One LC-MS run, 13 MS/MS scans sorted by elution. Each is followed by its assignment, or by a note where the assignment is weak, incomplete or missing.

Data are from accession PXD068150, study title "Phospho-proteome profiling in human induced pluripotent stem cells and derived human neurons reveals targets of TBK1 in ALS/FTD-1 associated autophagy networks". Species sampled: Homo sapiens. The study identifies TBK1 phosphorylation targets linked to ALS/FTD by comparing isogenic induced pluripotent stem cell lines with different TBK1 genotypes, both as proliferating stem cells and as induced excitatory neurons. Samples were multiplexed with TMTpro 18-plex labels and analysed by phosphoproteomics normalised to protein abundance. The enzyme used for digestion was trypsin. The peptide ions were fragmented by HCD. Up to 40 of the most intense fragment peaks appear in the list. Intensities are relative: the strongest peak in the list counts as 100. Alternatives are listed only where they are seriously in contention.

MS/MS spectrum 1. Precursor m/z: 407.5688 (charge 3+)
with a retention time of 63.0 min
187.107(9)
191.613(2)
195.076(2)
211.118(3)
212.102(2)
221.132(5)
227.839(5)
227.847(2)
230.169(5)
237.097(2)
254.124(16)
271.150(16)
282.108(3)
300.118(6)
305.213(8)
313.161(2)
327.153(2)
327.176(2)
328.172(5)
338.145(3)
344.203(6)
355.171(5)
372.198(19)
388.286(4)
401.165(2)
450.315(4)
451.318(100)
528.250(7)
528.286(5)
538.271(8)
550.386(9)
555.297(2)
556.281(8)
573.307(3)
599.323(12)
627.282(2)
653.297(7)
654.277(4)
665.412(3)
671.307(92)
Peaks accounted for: y(1) 451.318, b(6) 671.307, b(3) 372.198, b(2) 271.150, b(2)-NH3 254.124, y(2) 550.386, b(5)-H2O 538.271, b(5) 556.281, tag ion 305.213, b(6)-H2O 653.297, a(3) 344.203, int PSD 300.118, b(3)-NH3 355.171, a(5) 528.286, b(6)-NH3 654.277, y(3) 665.412, int PSD-H2O 282.108, int TPSD 401.165, b(6)-H2O 2+ 327.153
Leading candidate: NRTPSDVK[+304.2071] [almost certain]
Matched intensity: 79%
Residues the ladder does not order: N1-R2, P4-S5

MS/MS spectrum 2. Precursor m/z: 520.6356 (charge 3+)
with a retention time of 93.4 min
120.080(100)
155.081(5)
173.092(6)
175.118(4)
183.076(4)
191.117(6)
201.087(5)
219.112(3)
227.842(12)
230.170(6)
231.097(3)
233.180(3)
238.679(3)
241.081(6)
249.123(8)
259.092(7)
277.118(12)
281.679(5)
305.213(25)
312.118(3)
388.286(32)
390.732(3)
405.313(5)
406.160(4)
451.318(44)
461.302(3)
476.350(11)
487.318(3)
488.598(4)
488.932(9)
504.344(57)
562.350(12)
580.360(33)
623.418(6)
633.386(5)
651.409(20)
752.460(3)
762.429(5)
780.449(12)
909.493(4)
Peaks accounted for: imm. F 120.080, b(2) 504.344, y(1) 451.318, y(2) 580.360, tag ion 305.213, b(3) 651.409, y(2)-H2O 562.350, b(4) 780.449, int FE 277.118, a(2) 476.350, int FE-CO 249.123, int EE 259.092, int EA-CO 173.092, a(3) 623.418, int EE-H2O 241.081, int AF-CO 191.117, y(4)-H2O 762.429, a(1) 405.313, y(2)-H2O 2+ 281.679, int EA 201.087, y(3)-H2O 633.386, int FEE 406.160, int EA-H2O 183.076, b(5) 909.493, a(4) 752.460, int EE-CO 231.097, int AF 219.112, b(4) 2+ 390.732, b(2)-NH3 487.318
Leading candidate: [+304.2071]-KAFEEAEK[+304.2071] [about even] or K[+304.2071]AFEEAEK[+304.2071] [less likely]
From protein: Transitional endoplasmic reticulum ATPase (VCP, P55072)
Position in protein: 288-295

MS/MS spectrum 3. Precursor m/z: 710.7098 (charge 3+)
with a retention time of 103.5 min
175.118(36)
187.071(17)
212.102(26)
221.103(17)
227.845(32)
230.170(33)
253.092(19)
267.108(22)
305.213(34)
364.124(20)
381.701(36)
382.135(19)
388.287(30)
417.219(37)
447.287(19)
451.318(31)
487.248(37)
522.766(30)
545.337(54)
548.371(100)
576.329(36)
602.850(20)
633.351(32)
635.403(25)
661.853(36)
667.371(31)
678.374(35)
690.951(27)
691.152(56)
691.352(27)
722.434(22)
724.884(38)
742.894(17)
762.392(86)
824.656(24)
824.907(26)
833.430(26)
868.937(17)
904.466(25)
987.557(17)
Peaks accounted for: y(2) 548.371, b(5) 762.392, b(3) 576.329, tag ion 305.213, b(4) 633.351, y(1) 451.318, b(6) 833.430, y(3) 635.403, b(7) 904.466, y(4) 722.434, b(2) 447.287, y(16)-H2O 2+ 868.937
Leading candidate: [+304.2071]-AAEGEAASAASSTSSPK[+304.2071] [almost certain]
Matched intensity: 36%
From protein: Myristoylated alanine-rich C-kinase substrate (MARCKS, P29966)
Position in protein: 121-137
Residues the ladder does not order: A1-A2, S8-T13

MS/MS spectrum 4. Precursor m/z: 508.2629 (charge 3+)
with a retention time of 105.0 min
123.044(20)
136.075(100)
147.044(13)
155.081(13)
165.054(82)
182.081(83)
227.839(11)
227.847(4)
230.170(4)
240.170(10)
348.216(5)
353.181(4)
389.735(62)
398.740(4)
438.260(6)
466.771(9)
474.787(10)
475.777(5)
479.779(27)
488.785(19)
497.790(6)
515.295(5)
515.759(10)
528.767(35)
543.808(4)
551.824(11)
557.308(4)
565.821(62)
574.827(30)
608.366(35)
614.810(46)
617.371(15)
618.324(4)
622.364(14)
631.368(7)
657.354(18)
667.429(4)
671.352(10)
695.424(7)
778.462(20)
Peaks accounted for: imm. Y 136.075, y(1) 182.081, b(4)-H3PO4 2+ 389.735, b(8)-H3PO4 2+ 565.821, b(8) 2+ 614.810, b(6)-H2O 2+ 528.767, b(4)-H3PO4 778.462, b(6)-H3PO4 2+ 488.785, b(9)-H3PO4 2+ 622.364, int PG 155.081, b(9) 2+ 671.352, b(3) 695.424, b(5)-H3PO4 2+ 438.260, b(3) 2+ 348.216, int PTPG 353.181, a(3) 667.429
Leading candidate: [+304.2071]-RPHT[+79.9663]PTPGIY [highly likely]
Matched intensity: 58%
From protein: Transformer-2 protein homolog beta (TRA2B, P62995)
Position in protein: 198-207
Residues the ladder does not order: R1-H3, T4-G8

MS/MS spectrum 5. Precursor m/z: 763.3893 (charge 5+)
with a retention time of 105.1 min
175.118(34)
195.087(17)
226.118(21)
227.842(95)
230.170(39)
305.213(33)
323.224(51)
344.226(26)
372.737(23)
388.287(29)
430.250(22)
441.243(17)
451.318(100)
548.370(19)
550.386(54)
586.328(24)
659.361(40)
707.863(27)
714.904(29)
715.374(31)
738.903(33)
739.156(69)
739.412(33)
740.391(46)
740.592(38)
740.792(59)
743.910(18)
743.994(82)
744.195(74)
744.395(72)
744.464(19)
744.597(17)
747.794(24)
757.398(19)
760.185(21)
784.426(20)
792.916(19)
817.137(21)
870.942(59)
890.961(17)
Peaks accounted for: y(1) 451.318, b(16)-H3PO4 2+ 870.942, y(2) 550.386, tag ion 305.213, b(12) 2+ 707.863, y(3) 2+ 344.226, y(4) 2+ 372.737, y(5) 2+ 430.250, b(14) 2+ 792.916, y(4) 744.464, b(13) 2+ 757.398
Leading candidate: [+304.2071]-GEAAAERPGEAAVAS[+79.9663]SPSK[+304.2071]ANGQEN[+0.9840]GHVK[+304.2071] [more likely than not] or [+304.2071]-GEAAAERPGEAAVAS[+79.9663]SPSK[+304.2071]AN[+0.9840]GQENGHVK[+304.2071] [less likely] or [+304.2071]-GEAAAERPGEAAVASS[+79.9663]PSK[+304.2071]ANGQENGHVK[+304.2071] with an M+1 precursor [less likely]
From protein: Myristoylated alanine-rich C-kinase substrate (MARCKS, P29966)
Position in protein: 12-40

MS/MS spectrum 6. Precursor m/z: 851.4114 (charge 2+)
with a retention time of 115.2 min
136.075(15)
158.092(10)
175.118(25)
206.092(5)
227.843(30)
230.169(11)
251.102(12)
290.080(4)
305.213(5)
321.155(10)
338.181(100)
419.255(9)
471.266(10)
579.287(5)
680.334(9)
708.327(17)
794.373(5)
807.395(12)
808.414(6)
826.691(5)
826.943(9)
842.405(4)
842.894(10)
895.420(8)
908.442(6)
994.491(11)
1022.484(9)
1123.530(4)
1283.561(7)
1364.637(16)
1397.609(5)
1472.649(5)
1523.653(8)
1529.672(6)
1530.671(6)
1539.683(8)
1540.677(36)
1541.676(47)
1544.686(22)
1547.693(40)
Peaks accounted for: y(2) 338.181, y(1) 175.118, b(3) 708.327, b(9) 1364.637, imm. Y 136.075, b(4) 807.395, y(8) 994.491, y(2)-NH3 321.155, p-NH3 2+ 842.894, y(1)-NH3 158.092, b(6) 1022.484, b(1) 419.255, y(5) 680.334, y(7) 895.420, y(10) 1283.561, b(5) 908.442, b(2) 579.287, tag ion 305.213, y(6) 794.373, int C[+57.0215]E 290.080, y(9) 1123.530, p-H2O 2+ 842.405
Leading candidate: [+304.2071]-NC[+57.0215]EVTNLNDYR [almost certain]
Matched intensity: 53%
Residues the ladder does not order: L7-D9

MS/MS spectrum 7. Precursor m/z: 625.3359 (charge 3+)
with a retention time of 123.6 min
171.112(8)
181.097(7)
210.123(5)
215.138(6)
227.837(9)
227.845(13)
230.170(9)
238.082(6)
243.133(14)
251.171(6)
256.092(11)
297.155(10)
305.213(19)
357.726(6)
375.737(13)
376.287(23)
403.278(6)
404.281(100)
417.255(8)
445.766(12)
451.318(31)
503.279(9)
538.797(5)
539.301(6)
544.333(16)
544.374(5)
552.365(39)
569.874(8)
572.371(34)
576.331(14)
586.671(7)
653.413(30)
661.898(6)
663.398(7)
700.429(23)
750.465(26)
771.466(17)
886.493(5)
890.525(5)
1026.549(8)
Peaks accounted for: b(1) 404.281, y(2) 552.365, b(3) 572.371, y(1) 451.318, y(3) 653.413, y(4) 750.465, b(4) 700.429, a(1) 376.287, tag ion 305.213, b(5) 771.466, y(4) 2+ 375.737, y(6)-H3PO4 2+ 445.766, int PAQ 297.155, y(7)-H3PO4 2+ 503.279, b(8)-H3PO4 1026.549, y(5)-H3PO4 2+ 417.255, y(8)-H3PO4 2+ isotope 539.301, a(3) 544.374, y(8)-H3PO4 2+ 538.797, y(6)-H3PO4 890.525, b(6) 886.493
Leading candidate: [+304.2071]-VPAQAN[+0.9840]GT[+79.9663]PTTK[+304.2071] [highly likely]
Matched intensity: 72%
From protein: Myb-binding protein 1A (MYBBP1A, Q9BQG0)
Position in protein: 1220-1231
Residues the ladder does not order: P2-A3, G7-T8

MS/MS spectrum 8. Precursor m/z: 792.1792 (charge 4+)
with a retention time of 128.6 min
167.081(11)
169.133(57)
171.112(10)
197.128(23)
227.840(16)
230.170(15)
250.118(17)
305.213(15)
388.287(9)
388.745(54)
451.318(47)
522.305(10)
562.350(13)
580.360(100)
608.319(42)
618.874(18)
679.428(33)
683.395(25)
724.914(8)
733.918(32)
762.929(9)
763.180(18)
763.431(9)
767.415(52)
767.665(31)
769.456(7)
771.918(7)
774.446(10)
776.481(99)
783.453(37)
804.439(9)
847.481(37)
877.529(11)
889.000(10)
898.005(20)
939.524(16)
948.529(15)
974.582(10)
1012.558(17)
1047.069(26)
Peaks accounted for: y(2) 580.360, y(4) 776.481, int PV-CO 169.133, y(4) 2+ 388.745, y(1) 451.318, b(3) 608.319, b(9) 2+ 783.453, b(10) 2+ 847.481, y(3) 679.428, b(8) 2+ 733.918, b(14)-H3PO4 2+ 1047.069, b(7) 2+ 683.395, int PV 197.128, b(11) 2+ 898.005, b(6) 2+ 618.874, b(13) 2+ 1012.558, b(12)-H2O 2+ 939.524, b(12) 2+ 948.529, tag ion 305.213, y(2)-H2O 562.350, y(5) 877.529, y(6) 974.582, b(9)-H2O 2+ 774.446, y(7)-H3PO4 2+ 522.305, b(11)-H2O 2+ 889.000, b(5) 804.439, b(8)-H2O 2+ 724.914
Leading candidate: [+304.2071]-SSEPVK[+304.2071]ETVQTTQS[+79.9663]PTPVEK[+304.2071] with an M+1 precursor [almost certain]
Matched intensity: 79%
From protein: SR-related and CTD-associated factor 8 (SCAF8, Q9UPN6)
Position in protein: 604-623
Residues the ladder does not order: S1-E3, P4-V5

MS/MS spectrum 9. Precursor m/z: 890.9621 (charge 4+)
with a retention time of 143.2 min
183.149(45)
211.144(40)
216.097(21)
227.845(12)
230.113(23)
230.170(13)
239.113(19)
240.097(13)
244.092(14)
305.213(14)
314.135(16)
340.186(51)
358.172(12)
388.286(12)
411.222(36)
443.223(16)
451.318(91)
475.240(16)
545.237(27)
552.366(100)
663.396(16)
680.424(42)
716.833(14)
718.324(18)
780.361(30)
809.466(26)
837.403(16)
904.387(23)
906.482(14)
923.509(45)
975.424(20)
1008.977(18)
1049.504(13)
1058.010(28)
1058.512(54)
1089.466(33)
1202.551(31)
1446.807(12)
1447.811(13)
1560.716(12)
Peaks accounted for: y(2) 552.366, y(1) 451.318, b(21) 2+ isotope 1058.512, int PLE 340.186, y(5) 923.509, int PL-CO 183.149, y(3) 680.424, int PL 211.144, int PLEA 411.222, b(11) 1089.466, b(12) 1202.551, b(15) 2+ 780.361, b(21) 2+ 1058.010, b(11) 2+ 545.237, y(4) 809.466, int TQ 230.113, b(8) 904.387, int TN 216.097, b(9) 975.424, b(2) 239.113, b(6) 718.324, b(4) 475.240, y(3)-NH3 663.396, y(5)-NH3 906.482, int QD 244.092, tag ion 305.213, b(21)-NH3 2+ 1049.504, y(10) isotope 1447.811, y(10) 1446.807, int TQQ 358.172
Leading candidate: HTHVQDGEAGGITQQIGATNVPLEAINEQTK[+304.2071] [highly likely]
Matched intensity: 87%
From protein: Eukaryotic translation initiation factor 5B (EIF5B, O60841)
Position in protein: 653-683
Residues the ladder does not order: H1-T2, H3-V4, Q5-D6, G7-E8, T13-Q15, I16-V21, P22-I26

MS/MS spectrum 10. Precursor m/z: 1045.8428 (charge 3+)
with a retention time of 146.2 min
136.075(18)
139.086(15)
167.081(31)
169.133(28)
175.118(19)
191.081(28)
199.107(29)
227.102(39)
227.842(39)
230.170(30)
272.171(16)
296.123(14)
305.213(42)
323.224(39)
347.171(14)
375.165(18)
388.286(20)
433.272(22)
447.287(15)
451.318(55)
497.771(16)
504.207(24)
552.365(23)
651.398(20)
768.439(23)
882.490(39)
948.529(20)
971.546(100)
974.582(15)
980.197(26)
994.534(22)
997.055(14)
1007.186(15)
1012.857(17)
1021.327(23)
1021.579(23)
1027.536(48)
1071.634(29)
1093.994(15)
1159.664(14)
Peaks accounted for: y(1) 451.318, tag ion 305.213, y(6) 948.529, y(3) 651.398, b(13) 2+ 1093.994
Leading candidate: [+304.2071]-K[+304.2071]WSLEDDDDDEDDPAEAEK[+304.2071] with an M+1 precursor [about even]

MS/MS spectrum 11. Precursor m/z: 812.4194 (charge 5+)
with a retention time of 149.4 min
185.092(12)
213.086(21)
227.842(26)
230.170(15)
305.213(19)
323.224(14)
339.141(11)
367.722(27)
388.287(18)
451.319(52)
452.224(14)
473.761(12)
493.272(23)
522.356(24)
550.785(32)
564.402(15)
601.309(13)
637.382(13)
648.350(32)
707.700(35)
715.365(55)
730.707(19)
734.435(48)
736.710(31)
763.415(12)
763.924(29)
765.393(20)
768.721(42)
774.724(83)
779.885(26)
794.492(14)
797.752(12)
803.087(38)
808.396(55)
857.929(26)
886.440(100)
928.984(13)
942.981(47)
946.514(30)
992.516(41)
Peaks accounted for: y(1) 451.319, y(4) 734.435, b(3) 648.350, y(6) 946.514, y(4) 2+ 367.722, y(2) 522.356, tag ion 305.213, y(3) 637.382, y(6) 2+ 473.761
Leading candidate: [+304.2071]-IDDPTDS[+79.9663]K[+304.2071]PEDWDK[+304.2071]PEHIPDPDAK[+304.2071] with an M+1 precursor [about even] or [+304.2071]-IDDPT[+79.9663]DSK[+304.2071]PEDWDK[+304.2071]PEHIPDPDAK[+304.2071] with an M+1 precursor [about even]
From protein: Calreticulin (CALR, P27797)
Position in protein: 225-248

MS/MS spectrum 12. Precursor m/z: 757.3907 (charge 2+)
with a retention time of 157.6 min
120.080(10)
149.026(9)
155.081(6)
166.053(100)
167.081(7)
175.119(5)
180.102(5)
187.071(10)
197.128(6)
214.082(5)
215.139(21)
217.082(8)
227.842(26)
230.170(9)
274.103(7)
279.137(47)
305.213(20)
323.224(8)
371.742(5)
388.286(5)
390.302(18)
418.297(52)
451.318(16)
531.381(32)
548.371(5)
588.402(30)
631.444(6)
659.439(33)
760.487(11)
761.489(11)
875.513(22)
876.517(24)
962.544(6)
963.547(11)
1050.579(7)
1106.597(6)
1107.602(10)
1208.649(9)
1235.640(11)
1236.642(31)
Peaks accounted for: y(1) 166.053, b(1) 418.297, y(2) 279.137, b(4) 659.439, b(2) 531.381, b(3) 588.402, b(6) isotope 876.517, b(6) 875.513, y(2)-CH4SO 215.139, tag ion 305.213, a(1) 390.302, b(10) 1235.640, b(5) 760.487, int GE 187.071, int TD 217.082, int SGE 274.103, a(4) 631.444, b(7) 962.544, b(9) 1106.597
Leading candidate: [+304.2071]-IIGATDSSGELM[+15.9949] [almost certain]
Matched intensity: 69%
Residues the ladder does not order: S8-G9

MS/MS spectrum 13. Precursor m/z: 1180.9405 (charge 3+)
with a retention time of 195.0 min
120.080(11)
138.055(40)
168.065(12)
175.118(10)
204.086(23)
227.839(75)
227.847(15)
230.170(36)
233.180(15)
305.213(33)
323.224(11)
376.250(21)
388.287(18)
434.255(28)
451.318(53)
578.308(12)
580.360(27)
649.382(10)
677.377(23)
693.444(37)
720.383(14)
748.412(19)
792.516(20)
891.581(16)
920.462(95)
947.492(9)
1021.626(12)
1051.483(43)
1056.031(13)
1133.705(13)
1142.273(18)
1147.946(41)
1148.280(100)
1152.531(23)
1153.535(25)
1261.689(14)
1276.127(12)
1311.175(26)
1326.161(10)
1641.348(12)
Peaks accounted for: b(7) 920.462, y(1) 451.318, y(3) 693.444, tag ion 305.213, b(1) 434.255, y(2) 580.360, b(4) 677.377, y(4) 792.516, b(5) 748.412, y(5) 891.581, y(7) 1133.705, b(3) 578.308, a(4) 649.382, b(12) 2+ 947.492
Leading candidate: [+304.2071]-ESGVAGDPWK[+304.2071]EETDT[+79.9663]DLEVVLEK[+304.2071] with an M+2 precursor [about even] or [+304.2071]-ESGVAGDPWK[+304.2071]EET[+79.9663]DTDLEVVLEK[+304.2071] with an M+2 precursor [about even]
From protein: Lysine-rich nucleolar protein 1 (KNOP1, Q1ED39)
Position in protein: 296-318